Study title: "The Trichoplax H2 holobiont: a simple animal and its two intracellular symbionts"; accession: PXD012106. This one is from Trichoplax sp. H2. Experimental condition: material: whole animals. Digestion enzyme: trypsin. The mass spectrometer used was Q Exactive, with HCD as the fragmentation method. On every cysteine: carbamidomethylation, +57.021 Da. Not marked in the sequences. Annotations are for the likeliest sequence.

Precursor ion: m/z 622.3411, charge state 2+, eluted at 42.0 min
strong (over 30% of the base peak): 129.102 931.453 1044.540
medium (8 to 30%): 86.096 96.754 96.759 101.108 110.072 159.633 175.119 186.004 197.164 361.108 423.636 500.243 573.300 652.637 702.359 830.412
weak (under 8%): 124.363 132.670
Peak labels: 86.096 imm. L/I, 101.108 a1, 175.119 y1, 702.359 y7, 830.412 y8, 931.453 y9, 1044.540 y10
Interpretation: KALTQGNVEGAR
Confidence in the match: fairly confident, 90%
PTMs: none
Calculated monoisotopic mass: 1242.6680 Da
Explained intensity: 38%
Backbone bonds with an ion: 5 of 11
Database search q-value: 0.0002
Protein match: Uncharacterized protein (TRIADDRAFT_63571, B3RJD6)
Residues: 35-46